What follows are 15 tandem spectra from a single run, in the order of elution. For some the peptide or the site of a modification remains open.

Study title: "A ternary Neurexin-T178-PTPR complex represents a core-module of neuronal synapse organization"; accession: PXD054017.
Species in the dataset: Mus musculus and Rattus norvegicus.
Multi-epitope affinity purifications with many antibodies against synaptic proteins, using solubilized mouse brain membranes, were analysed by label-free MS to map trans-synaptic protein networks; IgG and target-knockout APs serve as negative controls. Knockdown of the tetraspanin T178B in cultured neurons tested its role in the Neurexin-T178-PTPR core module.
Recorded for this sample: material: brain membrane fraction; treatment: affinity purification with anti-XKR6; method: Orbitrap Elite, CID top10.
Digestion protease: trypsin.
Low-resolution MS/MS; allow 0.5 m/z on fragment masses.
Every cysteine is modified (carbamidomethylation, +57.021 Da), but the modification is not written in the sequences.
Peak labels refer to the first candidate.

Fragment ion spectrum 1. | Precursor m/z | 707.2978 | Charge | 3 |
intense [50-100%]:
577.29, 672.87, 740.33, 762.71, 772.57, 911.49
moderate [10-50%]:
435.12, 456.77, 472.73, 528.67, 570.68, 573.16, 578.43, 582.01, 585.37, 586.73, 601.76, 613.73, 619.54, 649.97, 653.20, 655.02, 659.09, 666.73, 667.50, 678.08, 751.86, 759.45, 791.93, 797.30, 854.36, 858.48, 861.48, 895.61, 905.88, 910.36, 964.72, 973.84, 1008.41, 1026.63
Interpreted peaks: 577.29 [y7], 740.33 [y8], 797.30 [y9], 854.36 [y10], 911.49 [y11], 528.67 [y13++], 585.37 [y15++], 613.73 [y16++], 910.36 [y23++], 1008.41 [b12], 772.57 [b19++], 973.84 [b25++], 578.43 [y7 iso1]
Putative peptide: GSRGGS(fo)GGSYGGGGSGGGYGGGSGSR (very weak, 10%); or GSRGGSGGS(fo)YGGGGSGGGYGGGSGSR (very weak, 10%); or (fo)-GSRGGSGGSYGGGGSGGGYGGGSGSR (very weak, 5%); or GS(fo)RGGSGGSYGGGGSGGGYGGGSGSR (very weak, 5%)
Observed mass: 2118.872 Da

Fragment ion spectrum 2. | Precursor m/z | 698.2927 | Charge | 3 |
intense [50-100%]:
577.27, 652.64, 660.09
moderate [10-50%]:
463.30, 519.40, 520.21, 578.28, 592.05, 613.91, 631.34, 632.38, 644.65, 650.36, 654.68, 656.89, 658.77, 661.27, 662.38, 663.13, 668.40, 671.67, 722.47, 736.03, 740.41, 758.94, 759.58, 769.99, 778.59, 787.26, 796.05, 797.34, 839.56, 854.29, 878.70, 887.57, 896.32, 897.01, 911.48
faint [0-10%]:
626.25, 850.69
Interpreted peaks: 463.30 [y5], 520.21 [y6], 577.27 [y7], 740.41 [y8], 797.34 [y9], 854.29 [y10], 911.48 [y11], 613.91 [y16++], 796.05 [y20++], 839.56 [y21++], 896.32 [y23++], 887.57 [b23++ or y23-H2O++], 578.28 [y7 iso1]
Putative peptide: GSR(cit)GGSGGSYGGGGSGGGYGGGSGSR (moderate, 80%)
Observed mass: 2091.856 Da

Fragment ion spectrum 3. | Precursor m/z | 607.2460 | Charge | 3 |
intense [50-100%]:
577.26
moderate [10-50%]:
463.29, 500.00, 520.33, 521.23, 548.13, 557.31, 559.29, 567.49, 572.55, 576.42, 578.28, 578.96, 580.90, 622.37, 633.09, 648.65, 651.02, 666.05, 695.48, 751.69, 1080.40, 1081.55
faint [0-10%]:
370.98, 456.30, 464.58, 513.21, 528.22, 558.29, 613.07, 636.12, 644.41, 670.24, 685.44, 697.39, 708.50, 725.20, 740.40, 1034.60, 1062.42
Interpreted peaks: 463.29 [y5], 520.33 [y6], 577.26 [y7], 740.40 [y8], 370.98 [y8++], 456.30 [y11++], 500.00 [y12++], 528.22 [y13++], 695.48 [y17++], 1080.40 [b15], 622.37 [b16++], 651.02 [b17++], 559.29 [y7-H2O], 1062.42 [b15-H2O], 670.24 [b18-H2O++], 578.28 [y7 iso1], 1081.55 [b15 iso1]
Putative peptide: (fo)-GGSGGSYGGGGSGGGYGGGSGSR (very weak, 25%); or GGSGGS(fo)YGGGGSGGGYGGGSGSR (very weak, 5%); or GGS(fo)GGSYGGGGSGGGYGGGSGSR (very weak, 5%)
Observed mass: 1818.716 Da

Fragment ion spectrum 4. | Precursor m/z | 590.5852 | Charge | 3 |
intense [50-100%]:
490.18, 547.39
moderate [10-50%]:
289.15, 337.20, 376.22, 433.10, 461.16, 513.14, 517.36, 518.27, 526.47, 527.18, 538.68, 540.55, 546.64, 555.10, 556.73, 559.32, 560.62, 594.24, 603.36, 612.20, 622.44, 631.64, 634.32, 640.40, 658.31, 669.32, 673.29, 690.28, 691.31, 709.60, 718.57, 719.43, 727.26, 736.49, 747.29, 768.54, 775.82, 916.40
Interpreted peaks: 289.15 [y3], 376.22 [y4], 433.10 [y5], 490.18 [y6], 547.39 [y7], 634.32 [y8], 691.31 [y9], 513.14 [y13++], 556.73 [y14++], 658.31 [b9], 916.40 [b13], 540.55 [b14++], 612.20 [b16++], 669.32 [b18++], 673.29 [y9-H2O], 527.18 [b8-H2O], 727.26 [b10-H2O], 603.36 [b16-H2O++]
Putative peptide: GGS(fo)GGGGSISGGGYGSGGGSGGR (very weak, 15%); or GGSGGGGS(fo)ISGGGYGSGGGSGGR (very weak, 15%); or (fo)-GGSGGGGSISGGGYGSGGGSGGR (very weak, 10%)
Observed mass: 1768.734 Da

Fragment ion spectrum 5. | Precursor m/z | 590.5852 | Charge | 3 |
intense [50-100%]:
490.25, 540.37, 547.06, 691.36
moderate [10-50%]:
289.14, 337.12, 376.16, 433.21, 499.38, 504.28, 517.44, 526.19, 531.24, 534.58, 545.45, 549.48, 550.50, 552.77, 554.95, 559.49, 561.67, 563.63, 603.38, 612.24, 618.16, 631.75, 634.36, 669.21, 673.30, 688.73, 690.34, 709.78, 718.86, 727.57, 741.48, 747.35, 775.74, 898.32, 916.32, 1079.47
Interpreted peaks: 289.14 [y3], 376.16 [y4], 433.21 [y5], 490.25 [y6], 634.36 [y8], 691.36 [y9], 916.32 [b13], 1079.47 [b14], 540.37 [b14++], 612.24 [b16++], 669.21 [b18++], 741.48 [b20++], 673.30 [y9-H2O], 504.28 [y13-H2O++], 898.32 [b13-H2O], 531.24 [b14-H2O++], 603.38 [b16-H2O++], 631.75 [b17-H2O++]
Putative peptide: (fo)-GGSGGGGSISGGGYGSGGGSGGR (very weak, 15%); or GGSGGGGSIS(fo)GGGYGSGGGSGGR (very weak, 10%); or GGSGGGGS(fo)ISGGGYGSGGGSGGR (very weak, 5%); or GGS(fo)GGGGSISGGGYGSGGGSGGR (very weak, 5%)
Observed mass: 1768.734 Da

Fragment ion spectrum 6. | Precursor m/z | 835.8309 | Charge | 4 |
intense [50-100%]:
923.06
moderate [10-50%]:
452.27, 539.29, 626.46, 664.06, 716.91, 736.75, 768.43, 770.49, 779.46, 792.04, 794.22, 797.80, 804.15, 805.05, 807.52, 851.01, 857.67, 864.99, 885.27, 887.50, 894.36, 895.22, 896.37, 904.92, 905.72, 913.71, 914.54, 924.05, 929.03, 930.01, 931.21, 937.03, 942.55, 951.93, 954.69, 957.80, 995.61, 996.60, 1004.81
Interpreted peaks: no ion series assigned
Putative peptide: none found
Observed mass: 3339.294 Da

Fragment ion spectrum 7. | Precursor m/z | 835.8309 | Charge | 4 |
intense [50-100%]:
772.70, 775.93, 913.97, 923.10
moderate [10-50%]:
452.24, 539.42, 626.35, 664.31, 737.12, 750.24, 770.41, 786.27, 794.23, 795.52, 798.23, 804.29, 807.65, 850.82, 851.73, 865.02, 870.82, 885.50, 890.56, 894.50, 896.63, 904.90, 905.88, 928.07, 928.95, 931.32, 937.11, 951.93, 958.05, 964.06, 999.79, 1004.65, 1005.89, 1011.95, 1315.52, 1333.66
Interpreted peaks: no ion series assigned
Putative peptide: none found
Observed mass: 3339.294 Da

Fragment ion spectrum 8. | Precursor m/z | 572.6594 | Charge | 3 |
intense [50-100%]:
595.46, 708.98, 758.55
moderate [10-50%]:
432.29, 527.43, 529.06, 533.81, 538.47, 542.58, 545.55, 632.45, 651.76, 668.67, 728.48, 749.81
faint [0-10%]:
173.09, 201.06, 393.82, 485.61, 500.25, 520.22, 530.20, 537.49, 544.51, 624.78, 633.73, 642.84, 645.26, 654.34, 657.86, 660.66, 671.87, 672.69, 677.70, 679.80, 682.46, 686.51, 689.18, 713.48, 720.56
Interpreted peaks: 432.29 [y4], 545.55 [y5], 632.45 [y6], 538.47 [y10++], 595.46 [y12++], 651.76 [y13++], 708.98 [y14++], 758.55 [y15++], 201.06 [b2], 527.43 [b5], 728.48 [b8], 686.51 [b14++]
Putative peptide: SLVNLGGSKS(fo)ISISVAR (weak, 45%); or SLVNLGGS(fo)KSISISVAR (very weak, 35%); or SLVNLGGSKSIS(fo)ISVAR (very weak, 5%)
Species: Homo sapiens | Observed mass: 1714.956 Da

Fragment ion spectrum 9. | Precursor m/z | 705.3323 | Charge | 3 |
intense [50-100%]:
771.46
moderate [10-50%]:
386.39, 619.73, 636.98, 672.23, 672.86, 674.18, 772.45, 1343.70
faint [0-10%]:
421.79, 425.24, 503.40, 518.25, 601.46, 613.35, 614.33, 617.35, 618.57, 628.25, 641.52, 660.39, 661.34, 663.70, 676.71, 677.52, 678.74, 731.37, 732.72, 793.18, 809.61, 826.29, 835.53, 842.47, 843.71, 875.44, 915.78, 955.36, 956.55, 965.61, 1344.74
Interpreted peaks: 518.25 [y4], 617.35 [y5], 674.18 [y6], 771.46 [y7], 386.39 [y7++], 842.47 [y8], 421.79 [y8++], 613.35 [b7], 826.29 [b9], 955.36 [b10], 601.46 [b12++], 636.98 [b13++], 1343.70 [b14], 672.23 [b14++], 772.45 [y7 iso1], 956.55 [b10 iso1], 1344.74 [b14 iso1]
Putative peptide: GQVGGDVNVEMDAAPGVDLS(fo)R (very weak, 35%)
Observed mass: 2112.975 Da

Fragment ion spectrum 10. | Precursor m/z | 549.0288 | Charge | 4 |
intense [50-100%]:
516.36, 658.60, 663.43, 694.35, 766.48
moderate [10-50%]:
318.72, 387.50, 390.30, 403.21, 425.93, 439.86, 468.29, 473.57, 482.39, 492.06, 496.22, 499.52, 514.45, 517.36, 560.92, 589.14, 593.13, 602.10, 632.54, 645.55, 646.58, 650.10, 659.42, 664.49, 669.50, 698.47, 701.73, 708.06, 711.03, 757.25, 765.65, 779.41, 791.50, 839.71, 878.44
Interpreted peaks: 403.21 [y4], 516.36 [y5], 663.43 [y6], 791.50 [y7], 602.10 [y11++], 658.60 [y12++], 708.06 [y13++], 765.65 [y14++], 694.35 [y19+++], 779.41 [b7], 390.30 [b7++], 878.44 [b8], 439.86 [b8++], 496.22 [b9++], 560.92 [b10++], 646.58 [b12++], 701.73 [b13++], 839.71 [b15++], 517.36 [y5 iso1], 664.49 [y6 iso1]
Putative peptide: LGEHNIDVLEGNE(-h2o)QFINAAK (moderate, 80%); or LGEHNIDVLE(-h2o)GNEQFINAAK (very weak, 10%)
Species: Sus scrofa | Observed mass: 2192.086 Da

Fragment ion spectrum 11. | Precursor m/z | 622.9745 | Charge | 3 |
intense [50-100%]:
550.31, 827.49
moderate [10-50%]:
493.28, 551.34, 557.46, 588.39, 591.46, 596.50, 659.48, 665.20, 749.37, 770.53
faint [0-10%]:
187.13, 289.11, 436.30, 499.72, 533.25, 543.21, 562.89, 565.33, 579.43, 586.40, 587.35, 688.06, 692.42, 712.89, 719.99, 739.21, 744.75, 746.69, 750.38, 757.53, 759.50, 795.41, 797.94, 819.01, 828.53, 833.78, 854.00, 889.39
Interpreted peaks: 289.11 [y3], 436.30 [y4], 493.28 [y5], 550.31 [y6], 692.42 [y8], 749.37 [y9], 562.89 [y14++], 591.46 [y15++], 719.99 [y18++], 588.39 [b14++], 659.48 [b16++], 688.06 [b17++], 533.25 [y6-NH3], 579.43 [b14-H2O++], 551.34 [y6 iso1], 750.38 [y9 iso1]
Putative peptide: SIS(fo)ISVAGGGGGFGAAGGFGGR (very weak, 15%); or SISIS(fo)VAGGGGGFGAAGGFGGR (very weak, 10%); or S(fo)ISISVAGGGGGFGAAGGFGGR (very weak, 5%)
Observed mass: 1865.902 Da

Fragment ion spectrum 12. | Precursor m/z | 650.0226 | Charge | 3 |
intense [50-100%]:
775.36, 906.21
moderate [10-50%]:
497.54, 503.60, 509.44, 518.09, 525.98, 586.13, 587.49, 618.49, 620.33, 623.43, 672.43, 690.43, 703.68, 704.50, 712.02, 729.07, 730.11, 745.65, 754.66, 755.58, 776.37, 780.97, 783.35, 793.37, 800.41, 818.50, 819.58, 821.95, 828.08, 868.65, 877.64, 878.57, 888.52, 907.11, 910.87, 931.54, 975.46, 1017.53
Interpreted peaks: 690.43 [y6], 818.50 [y7], 931.54 [y8], 587.49 [y10++], 828.08 [y14++], 877.64 [y15++], 906.21 [y16++], 775.36 [b7], 888.52 [b8], 1017.53 [b9], 509.44 [b9++], 672.43 [y6-H2O], 776.37 [b7 iso1]
Putative peptide: HGVQE(-h2o)LEIELQSQLSKK (very weak, 20%); or HGVQELE(-h2o)IELQSQLSKK (very weak, 20%)
Observed mass: 1947.046 Da

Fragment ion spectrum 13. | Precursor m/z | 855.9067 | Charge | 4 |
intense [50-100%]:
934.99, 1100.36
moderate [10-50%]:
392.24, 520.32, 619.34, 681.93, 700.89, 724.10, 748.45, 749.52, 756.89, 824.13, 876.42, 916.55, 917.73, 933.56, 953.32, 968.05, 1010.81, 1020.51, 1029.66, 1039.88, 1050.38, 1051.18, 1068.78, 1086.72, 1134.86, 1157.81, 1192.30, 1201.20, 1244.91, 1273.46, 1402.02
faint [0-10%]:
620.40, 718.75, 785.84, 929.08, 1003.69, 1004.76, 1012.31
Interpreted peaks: 392.24 [y4], 520.32 [y5], 619.34 [y6], 748.45 [y7], 876.42 [y8], 933.56 [y9], 1086.72 [y20++], 681.93 [b11++], 1050.38 [b17++], 700.89 [b17+++], 1100.36 [b18++], 1157.81 [b19++], 1244.91 [b21++], 1273.46 [b22++], 934.99 [b24+++], 968.05 [b25+++], 1010.81 [b26+++], 1068.78 [b28+++], 916.55 [y9-NH3], 1020.51 [y10 or b8], 1192.30 [b20-H2O++ or y22-H2O++], 1201.20 [b20++ or y22++], 1402.02 [b24++ or y25-H2O++], 620.40 [y6 iso1], 749.52 [y7 iso1]
Putative peptide: KDIENQYETQITQIEHEVS(fo)SSGQEVQSSAK (weak, 45%); or KDIENQYETQITQIEHEVSS(fo)SGQEVQSSAK (very weak, 20%); or KDIENQYETQITQIEHEVSSS(fo)GQEVQSSAK (very weak, 20%)
Species: Homo sapiens | Observed mass: 3419.598 Da

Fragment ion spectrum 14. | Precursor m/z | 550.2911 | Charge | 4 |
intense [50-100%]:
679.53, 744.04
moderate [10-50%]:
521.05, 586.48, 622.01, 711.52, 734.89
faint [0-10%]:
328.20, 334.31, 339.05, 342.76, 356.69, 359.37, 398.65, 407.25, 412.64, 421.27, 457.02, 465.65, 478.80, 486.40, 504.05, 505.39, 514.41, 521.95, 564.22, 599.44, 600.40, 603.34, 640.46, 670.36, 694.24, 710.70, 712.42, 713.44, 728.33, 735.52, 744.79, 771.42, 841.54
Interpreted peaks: 359.37 [y3], 603.34 [y5], 586.48 [y10++], 622.01 [y11++], 679.53 [y12++], 744.04 [y13++], 599.44 [b5], 841.54 [b7], 421.27 [b7++], 478.80 [b8++], 514.41 [b9++], 521.05 [y9-H2O++], 600.40 [b5 iso1]
Putative peptide: NK(me)LNDLEDALQQAKEDLAR (very weak, 20%); or NKLND(me)LEDALQQAKEDLAR (very weak, 15%)
Observed mass: 2197.135 Da

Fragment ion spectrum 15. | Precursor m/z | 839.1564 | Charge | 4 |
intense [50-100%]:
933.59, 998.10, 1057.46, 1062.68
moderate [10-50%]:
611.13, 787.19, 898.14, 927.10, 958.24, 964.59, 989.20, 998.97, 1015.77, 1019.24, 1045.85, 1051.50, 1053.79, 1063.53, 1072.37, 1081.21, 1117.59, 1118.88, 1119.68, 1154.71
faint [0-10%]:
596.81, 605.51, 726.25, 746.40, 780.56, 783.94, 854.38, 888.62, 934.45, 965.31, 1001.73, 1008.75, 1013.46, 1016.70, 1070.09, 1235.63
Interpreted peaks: no ion series assigned
Putative peptide: not identified
Observed mass: 3352.596 Da